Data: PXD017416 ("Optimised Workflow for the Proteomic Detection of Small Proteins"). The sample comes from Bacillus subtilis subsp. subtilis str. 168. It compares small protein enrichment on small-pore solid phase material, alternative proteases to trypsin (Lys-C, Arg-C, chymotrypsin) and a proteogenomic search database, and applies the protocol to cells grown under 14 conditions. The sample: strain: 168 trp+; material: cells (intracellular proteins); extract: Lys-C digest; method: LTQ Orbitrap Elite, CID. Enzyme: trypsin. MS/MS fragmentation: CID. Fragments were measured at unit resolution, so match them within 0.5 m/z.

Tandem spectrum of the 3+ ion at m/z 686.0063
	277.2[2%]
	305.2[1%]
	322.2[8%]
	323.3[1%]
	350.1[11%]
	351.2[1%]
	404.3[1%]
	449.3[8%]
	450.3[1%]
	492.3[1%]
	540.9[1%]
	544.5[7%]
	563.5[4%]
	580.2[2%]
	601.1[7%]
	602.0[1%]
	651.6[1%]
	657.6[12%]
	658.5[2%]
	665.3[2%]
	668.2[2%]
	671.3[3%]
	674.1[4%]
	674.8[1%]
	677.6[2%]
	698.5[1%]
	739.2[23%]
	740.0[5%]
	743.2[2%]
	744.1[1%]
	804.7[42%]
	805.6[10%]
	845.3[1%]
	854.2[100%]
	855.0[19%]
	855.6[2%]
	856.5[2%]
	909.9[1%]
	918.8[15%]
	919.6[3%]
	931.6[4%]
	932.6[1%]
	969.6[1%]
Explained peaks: 931.6 -> y8; 544.5 -> y9^2 +R; 601.1 -> y10^2 +I; 657.6 -> y11^2 +I; 739.2 -> y12^2 +Y; 804.7 -> y13^2 +M; 854.2 -> y14^2 +V; 918.8 -> y15^2 +E; 350.1 -> b2 +[Carbamidomethyl]-YE; 449.3 -> b3 +V; 580.2 -> b4 +M; 856.5 -> b6 +YI; 563.5 -> b8^2 +IR; 322.2 -> a2; 351.2 -> b2 iso1; 450.3 -> b3 iso1; 932.6 -> y8 iso1
Peptide candidates:
  [Carbamidomethyl]-YEVMYIIRPNIDEESK [leaning, 75%]
  YE[Carbamidomethyl]VMYIIRPNIDEESK [doubtful, 10%]
Species: Bacillus subtilis